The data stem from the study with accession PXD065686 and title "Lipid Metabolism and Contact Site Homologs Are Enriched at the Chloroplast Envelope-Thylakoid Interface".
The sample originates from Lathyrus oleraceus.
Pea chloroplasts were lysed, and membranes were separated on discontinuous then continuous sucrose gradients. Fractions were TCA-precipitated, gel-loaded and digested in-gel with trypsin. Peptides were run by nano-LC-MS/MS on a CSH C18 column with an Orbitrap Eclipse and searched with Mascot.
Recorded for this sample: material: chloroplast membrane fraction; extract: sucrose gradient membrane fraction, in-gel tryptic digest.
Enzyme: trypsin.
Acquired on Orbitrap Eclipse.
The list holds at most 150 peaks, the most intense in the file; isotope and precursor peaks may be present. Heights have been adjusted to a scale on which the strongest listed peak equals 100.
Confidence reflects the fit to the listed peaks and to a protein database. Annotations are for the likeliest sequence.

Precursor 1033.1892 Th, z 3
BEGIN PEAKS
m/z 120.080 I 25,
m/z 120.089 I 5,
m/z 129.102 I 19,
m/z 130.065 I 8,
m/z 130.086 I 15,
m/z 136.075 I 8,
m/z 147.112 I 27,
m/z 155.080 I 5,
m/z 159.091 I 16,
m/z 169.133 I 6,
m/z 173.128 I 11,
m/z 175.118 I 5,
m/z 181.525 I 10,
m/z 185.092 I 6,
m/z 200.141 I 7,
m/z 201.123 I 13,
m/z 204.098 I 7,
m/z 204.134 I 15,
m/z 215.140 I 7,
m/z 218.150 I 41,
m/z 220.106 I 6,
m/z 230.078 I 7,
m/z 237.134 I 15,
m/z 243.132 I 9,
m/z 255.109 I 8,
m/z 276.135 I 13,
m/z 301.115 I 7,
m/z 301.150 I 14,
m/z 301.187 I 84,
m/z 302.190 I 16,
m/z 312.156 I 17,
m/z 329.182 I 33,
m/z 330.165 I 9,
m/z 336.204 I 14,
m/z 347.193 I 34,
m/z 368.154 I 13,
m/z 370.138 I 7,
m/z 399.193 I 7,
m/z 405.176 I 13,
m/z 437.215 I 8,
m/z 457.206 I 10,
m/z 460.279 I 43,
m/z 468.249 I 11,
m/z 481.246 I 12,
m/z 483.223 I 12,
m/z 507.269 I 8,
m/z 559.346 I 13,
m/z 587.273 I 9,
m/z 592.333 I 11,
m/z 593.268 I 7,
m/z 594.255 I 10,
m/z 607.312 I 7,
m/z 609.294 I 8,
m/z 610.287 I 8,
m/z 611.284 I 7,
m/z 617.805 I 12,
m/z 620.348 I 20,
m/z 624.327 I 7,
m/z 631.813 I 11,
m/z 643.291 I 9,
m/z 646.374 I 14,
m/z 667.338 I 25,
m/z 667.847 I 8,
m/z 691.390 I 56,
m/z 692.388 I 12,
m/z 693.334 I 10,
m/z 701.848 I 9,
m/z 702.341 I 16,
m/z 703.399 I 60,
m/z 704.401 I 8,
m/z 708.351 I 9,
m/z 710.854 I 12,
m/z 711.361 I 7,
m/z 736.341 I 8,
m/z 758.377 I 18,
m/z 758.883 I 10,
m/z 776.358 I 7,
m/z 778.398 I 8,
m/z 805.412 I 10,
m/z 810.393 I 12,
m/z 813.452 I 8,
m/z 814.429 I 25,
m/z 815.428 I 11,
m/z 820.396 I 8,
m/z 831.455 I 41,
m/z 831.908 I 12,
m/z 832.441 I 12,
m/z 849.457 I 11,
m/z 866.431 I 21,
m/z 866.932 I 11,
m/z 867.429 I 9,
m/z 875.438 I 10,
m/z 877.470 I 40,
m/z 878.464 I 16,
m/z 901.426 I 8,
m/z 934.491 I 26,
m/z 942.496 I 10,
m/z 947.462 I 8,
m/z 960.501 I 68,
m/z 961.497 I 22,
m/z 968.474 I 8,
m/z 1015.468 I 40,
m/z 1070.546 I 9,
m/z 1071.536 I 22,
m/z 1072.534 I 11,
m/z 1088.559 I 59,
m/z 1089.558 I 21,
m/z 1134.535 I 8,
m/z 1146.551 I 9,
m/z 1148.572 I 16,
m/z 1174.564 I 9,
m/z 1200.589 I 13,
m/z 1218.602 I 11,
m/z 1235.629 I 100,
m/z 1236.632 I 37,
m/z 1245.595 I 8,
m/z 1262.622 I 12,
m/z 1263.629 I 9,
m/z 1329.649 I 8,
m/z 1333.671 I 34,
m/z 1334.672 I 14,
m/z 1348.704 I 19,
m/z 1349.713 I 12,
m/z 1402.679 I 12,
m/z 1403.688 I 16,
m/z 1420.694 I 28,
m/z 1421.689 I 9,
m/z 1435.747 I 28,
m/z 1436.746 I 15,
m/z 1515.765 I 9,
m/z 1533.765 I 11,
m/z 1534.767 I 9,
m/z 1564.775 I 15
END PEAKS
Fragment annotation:
147.112: y1 +K
218.150: y2 +A
347.193: y3 +E
460.279: y4 +I
559.346: y5 +V
646.374: y6 +S
703.399: y7 +G
831.455: y8 +Q
960.501: y9 +E
1088.559: y10 +Q
1235.629: y11 +F
1348.704: y12 +L
1435.747: y13 +S
1564.775: y14 +E
237.134: b2 +VH
336.204: b3 +V
507.269: b5 +GN
620.348: b6 +L
691.390: b7 +A
877.470: b8 +W
934.491: b9 +G
1148.572: b11 +VD
1262.622: b12 +N
631.813: b12(2+)
1333.671: b13 +A
667.338: b13(2+)
1420.694: b14 +S
710.854: b14(2+)
1533.765: b15 +L
831.908: b16(2+) +E
875.438: b17(2+) +S
129.102: y1-H2O
130.086: y1-NH3
200.141: y2-H2O
201.123: y2-NH3
329.182: y3-H2O
330.165: y3-NH3
813.452: y8-H2O
814.429: y8-NH3
942.496: y9-H2O
1070.546: y10-H2O
1071.536: y10-NH3
1218.602: y11-NH3
1245.595: b12-NH3
1402.679: b14-H2O
1403.688: b14-NH3
701.848: b14-H2O(2+)
702.341: b14-NH3(2+)
1515.765: b15-H2O
758.377: b15-H2O(2+)
866.431: b17-H2O(2+)
215.140: int LE-CO
230.078: int DN
243.132: int LE
276.135: int FQ
301.115: int DNA
405.176: int FQE
120.080: Imm-F
159.091: Imm-W
692.388: b7 13C
704.401: y7 13C
711.361: b14(2+) 13C
758.883: b15-H2O(2+) 13C
815.428: y8-NH3 13C
866.932: b17-H2O(2+) 13C
867.429: b17-H2O(2+) 13C2
961.497: y9 13C
1072.534: y10-NH3 13C
1089.558: y10 13C
1236.632: y11 13C
1263.629: b12 13C
1334.672: b13 13C
1349.713: y12 13C
1421.689: b14 13C
1436.746: y13 13C
1534.767: b15 13C
Possible sequences:
1. VHVGNLAWGVDNASLESLFQEQGSVIEAK: high, 99%
Modifications: none
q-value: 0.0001
Protein's organism: Pisum sativum
Observed mass: 3096.546 Da